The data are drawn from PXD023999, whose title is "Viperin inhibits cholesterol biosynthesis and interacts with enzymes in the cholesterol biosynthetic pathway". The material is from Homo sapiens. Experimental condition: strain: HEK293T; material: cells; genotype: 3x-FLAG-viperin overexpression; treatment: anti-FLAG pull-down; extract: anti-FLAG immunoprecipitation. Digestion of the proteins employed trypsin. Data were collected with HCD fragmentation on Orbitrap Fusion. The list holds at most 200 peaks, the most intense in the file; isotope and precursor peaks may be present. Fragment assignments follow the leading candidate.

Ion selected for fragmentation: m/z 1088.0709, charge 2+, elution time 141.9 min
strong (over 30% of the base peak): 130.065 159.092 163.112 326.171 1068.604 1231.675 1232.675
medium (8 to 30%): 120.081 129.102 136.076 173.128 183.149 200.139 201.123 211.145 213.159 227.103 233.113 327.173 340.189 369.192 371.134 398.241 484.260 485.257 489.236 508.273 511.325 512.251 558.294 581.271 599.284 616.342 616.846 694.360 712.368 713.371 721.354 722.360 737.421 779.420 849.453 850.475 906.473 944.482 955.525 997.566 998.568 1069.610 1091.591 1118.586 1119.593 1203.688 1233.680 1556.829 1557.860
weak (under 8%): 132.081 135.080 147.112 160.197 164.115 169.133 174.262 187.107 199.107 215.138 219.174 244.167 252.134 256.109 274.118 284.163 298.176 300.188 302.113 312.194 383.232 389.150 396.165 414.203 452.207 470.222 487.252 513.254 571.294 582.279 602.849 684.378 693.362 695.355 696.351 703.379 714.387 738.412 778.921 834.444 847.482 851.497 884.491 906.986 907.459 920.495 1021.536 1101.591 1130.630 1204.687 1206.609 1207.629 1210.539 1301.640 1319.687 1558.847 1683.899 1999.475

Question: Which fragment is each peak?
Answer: 233.113 = y2, 944.482 = y8, 211.145 = b2, 312.194 = b3, 383.232 = b4, 511.325 = b5, 737.421 = b7, 997.566 = b9, 1068.604 = b10, 1231.675 = b11, 616.342 = b11(2+), 1556.829 = b14, 778.921 = b14(2+), 1021.536 = b18(2+), 906.473 = b16-H2O(2+), 183.149 = a2, 326.171 = internal PLD, 340.189 = internal PEL, 398.241 = internal PTAK, 487.252 = internal PELF, 489.236 = internal YPLD, 512.251 = internal PLDW, 558.294 = internal PELFA, 599.284 = internal PLDWS, 712.368 = internal PLDWSI, 721.354 = internal PELFAY, 120.081 = immonium F, 136.076 = immonium Y, 159.092 = immonium W, 327.173 = internal PLD 13C, 513.254 = internal PLDW 13C, 616.846 = b11(2+) 13C, 713.371 = internal PLDWSI 13C, 722.360 = internal PELFAY 13C, 998.568 = b9 13C, 1069.610 = b10 13C, 1232.675 = b11 13C, 1233.680 = b11 13C2

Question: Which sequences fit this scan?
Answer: IPTAKPELFAYPLDWSIVD (0.98)

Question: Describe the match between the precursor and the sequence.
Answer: Against the calculated m/z of 1088.0723, the error is -1.2 ppm.

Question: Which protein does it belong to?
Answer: RNA-binding protein 25 (RBM25, P49756), residues 745 to 763.

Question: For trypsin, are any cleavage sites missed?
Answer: No site was missed.